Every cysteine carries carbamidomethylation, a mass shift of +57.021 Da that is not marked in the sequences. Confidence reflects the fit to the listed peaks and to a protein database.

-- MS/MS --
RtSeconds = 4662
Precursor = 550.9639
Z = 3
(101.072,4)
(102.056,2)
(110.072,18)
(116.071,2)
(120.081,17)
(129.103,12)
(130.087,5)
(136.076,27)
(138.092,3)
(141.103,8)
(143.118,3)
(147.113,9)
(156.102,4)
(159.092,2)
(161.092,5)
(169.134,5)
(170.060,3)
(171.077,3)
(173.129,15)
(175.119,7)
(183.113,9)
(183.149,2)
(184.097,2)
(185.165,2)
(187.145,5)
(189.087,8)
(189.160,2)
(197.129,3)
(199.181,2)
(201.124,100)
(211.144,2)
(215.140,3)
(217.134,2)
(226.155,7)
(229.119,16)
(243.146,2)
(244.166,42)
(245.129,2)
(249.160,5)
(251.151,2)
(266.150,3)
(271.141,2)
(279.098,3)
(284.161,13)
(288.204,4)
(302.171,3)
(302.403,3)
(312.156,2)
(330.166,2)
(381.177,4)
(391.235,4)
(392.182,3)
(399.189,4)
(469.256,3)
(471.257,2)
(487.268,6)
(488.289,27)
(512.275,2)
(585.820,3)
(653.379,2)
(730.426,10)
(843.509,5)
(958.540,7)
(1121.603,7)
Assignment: DLTSIYDIK[GG]PFPK
Probability: 0.99
Lower-ranked matches: none close
PTMs: a diglycine remnant of ubiquitin on K9
Elemental formula: C77H119N17O23
Error: +2.1 ppm
Backbone bonds with an ion: 10 of 12
From protein: Sperm-associated microtubule inner protein 4 (SPMIP4, Q8N865)
Protein positions: 419-431
Precursor neutral mass: 1649.870 Da
Peaks accounted for: 120.081 -> Imm-F, 129.103 -> y1-H2O, 130.087 -> y1-NH3, 136.076 -> Imm-Y, 147.113 -> y1, 161.092 -> TS-CO internal, 171.077 -> TS-H2O internal, 187.145 -> LT-CO internal, 189.087 -> TS internal, 197.129 -> LT-H2O internal, 201.124 -> a2, 215.140 -> LT internal, 217.134 -> PF-CO internal, 226.155 -> y2-H2O, 229.119 -> b2, 244.166 -> y2, 245.129 -> PF internal, 279.098 -> YD internal, 302.171 -> a3, 312.156 -> b3-H2O, 330.166 -> b3, 391.235 -> y3, 392.182 -> IYD internal, 399.189 -> b4-H2O, 471.257 -> y4-NH3, 487.268 -> K[GG]PF internal, 488.289 -> y4, 512.275 -> b5-H2O, 730.426 -> y5, 843.509 -> y6, 958.540 -> y7, 1121.603 -> y8

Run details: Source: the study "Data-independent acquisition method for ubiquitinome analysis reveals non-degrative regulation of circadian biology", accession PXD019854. Origin (species): Homo sapiens. Experimental condition: strain: U2OS; material: cells; treatment: MG132 (proteasome inhibitor); dose: 10 µM; time: 4 h; medium: DMEM with 10% fetal bovine serum; extract: diGly (K-ε-GG) antibody enrichment; fraction: pool P2. Digestion enzyme: trypsin. MS2 spectra: HCD, acquired on Q Exactive.